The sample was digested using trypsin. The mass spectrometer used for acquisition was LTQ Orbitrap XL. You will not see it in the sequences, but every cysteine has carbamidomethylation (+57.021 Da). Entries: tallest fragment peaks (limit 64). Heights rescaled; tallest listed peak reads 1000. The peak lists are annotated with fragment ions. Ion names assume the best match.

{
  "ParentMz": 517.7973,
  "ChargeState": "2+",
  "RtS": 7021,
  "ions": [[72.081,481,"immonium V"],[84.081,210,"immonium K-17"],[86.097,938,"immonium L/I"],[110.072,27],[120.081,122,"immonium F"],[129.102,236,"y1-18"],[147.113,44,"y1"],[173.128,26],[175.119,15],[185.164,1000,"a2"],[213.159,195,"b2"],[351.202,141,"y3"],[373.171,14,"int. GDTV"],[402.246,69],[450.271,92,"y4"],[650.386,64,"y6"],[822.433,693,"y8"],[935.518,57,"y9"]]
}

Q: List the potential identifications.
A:
1. VIGDTVVGFK (confident)

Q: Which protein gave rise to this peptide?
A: UPF0250 protein PP_4802 (PP_4802, Q88DM3), residues 22 to 31.